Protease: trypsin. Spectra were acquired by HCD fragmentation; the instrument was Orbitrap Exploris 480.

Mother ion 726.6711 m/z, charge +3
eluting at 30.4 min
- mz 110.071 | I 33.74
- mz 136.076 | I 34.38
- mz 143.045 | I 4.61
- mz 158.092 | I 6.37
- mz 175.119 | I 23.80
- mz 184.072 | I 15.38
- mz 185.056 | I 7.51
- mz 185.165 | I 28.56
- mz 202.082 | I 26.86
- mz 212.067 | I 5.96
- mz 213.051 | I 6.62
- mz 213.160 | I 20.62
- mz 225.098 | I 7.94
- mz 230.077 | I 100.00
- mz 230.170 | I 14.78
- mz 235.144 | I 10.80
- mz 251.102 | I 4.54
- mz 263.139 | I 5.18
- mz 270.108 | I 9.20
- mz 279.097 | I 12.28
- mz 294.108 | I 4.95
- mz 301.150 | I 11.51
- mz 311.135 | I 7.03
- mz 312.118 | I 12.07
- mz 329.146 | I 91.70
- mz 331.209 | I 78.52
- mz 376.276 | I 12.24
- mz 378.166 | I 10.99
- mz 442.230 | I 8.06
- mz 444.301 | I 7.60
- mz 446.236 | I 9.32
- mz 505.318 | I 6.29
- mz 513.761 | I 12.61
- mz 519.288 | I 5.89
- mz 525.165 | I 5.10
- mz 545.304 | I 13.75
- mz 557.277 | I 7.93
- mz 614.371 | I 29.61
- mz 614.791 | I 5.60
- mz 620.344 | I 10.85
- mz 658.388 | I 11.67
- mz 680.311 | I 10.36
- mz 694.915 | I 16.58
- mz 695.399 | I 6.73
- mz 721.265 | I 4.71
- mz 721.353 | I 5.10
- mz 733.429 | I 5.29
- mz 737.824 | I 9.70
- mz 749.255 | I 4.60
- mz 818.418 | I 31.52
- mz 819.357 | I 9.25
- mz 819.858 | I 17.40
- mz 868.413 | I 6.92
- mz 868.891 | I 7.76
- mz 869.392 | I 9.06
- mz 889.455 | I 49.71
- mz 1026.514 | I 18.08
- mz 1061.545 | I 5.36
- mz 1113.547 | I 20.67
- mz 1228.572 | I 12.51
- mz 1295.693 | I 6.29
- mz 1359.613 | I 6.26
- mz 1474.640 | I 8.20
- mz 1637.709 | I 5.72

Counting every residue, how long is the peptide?
19 amino acid residues.

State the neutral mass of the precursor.
Taking the proton mass 1.00728 off the m/z and then multiplying by 3 gives 2176.991 Da.

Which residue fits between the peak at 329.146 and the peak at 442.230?
Observed difference: 113.084. Matching residue: leucine or isoleucine (L/I). Residue mass: 113.084.

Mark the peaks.
y1 +R: 175.119
y3 +GV: 331.209
y4 +D: 446.236
y5 +V: 545.304
y6 +I: 658.388
y7 +C(+57.02): 818.418
y8 +A: 889.455
y9 +H: 1026.514
y9^2: 513.761
y10 +S: 1113.547
y10^2: 557.277
y11 +D: 1228.572
y11^2: 614.791
y12 +M: 1359.613
y12^2: 680.311
y13 +D: 1474.640
y13^2: 737.824
y14 +Y: 1637.709
y14^2: 819.357
y15^2 +V: 868.891
b2 +ND: 230.077
b3 +V: 329.146
b4 +I: 442.230
y1-NH3: 158.092
b2-H2O: 212.067
b2-NH3: 213.051
b3-H2O: 311.135
b3-NH3: 312.118
a2: 202.082
a3: 301.150
internal VI-CO: 185.165
internal VI: 213.160
internal SH: 225.098
internal VY-CO: 235.144
internal YD-CO: 251.102
internal VY: 263.139
internal YD: 279.097
internal VYD: 378.166
internal YDMD: 525.165
immonium H: 110.071
immonium Y: 136.076
y14^2 isotope: 819.858
y15^2 isotope: 869.392

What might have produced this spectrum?
1) NDVIVYDMDSHAC(+57.02)IVDGVR (confident)

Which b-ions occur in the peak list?
b2, b3 and b4.

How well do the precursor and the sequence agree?
The error is +1.5 ppm, given a calculated m/z of 726.6700.